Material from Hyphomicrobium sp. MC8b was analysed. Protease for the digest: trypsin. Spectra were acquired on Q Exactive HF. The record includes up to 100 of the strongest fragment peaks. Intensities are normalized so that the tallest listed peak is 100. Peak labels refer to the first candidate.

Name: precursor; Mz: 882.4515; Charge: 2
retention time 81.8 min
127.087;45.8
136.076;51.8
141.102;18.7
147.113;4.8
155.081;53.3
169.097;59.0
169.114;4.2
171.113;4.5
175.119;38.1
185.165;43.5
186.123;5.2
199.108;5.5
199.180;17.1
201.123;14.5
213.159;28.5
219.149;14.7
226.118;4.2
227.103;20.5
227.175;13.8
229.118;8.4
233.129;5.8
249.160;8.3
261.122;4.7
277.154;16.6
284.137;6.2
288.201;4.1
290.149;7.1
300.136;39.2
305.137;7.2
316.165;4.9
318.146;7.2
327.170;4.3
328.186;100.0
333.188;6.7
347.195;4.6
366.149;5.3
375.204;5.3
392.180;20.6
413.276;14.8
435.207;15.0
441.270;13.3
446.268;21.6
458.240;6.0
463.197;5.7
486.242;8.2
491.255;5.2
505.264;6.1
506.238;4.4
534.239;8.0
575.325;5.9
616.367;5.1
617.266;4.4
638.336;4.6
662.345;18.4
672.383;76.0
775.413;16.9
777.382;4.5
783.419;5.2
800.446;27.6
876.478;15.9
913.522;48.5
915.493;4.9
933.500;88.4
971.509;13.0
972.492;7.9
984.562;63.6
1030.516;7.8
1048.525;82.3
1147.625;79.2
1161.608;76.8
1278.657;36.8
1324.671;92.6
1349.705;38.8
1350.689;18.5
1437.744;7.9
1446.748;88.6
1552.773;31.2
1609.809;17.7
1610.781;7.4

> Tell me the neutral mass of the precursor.
Taking the proton mass 1.00728 off the m/z and then multiplying by 2 gives 1762.888 Da.

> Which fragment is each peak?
{"127.087": "a(2)+", "136.076": "immonium Y", "141.102": "internal-PA-CO", "155.081": "b(2)+", "169.097": "internal-PA", "175.119": "y(1)+", "226.118": "internal-QP", "233.129": "internal-PY-CO", "261.122": "internal-PY", "284.137": "internal-PW", "288.201": "y(2)+", "290.149": "a(3)+", "300.136": "b(3)-H2O+", "318.146": "b(3)+", "366.149": "internal-AMY", "458.240": "a(5)+", "486.242": "b(5)+", "534.239": "internal-PAMYA", "575.325": "y(4)+", "617.266": "b(6)+", "672.383": "y(5)+", "783.419": "y(6)-NH3+", "800.446": "y(6)+", "913.522": "y(7)+", "984.562": "y(8)+", "1147.625": "y(9)+", "1278.657": "y(10)+", "1349.705": "y(11)+", "1446.748": "y(12)+", "1609.809": "y(13)+"}

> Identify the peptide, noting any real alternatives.
GPYPAMYALQPWTIR
Estimated probability: 0.99
Next best: none found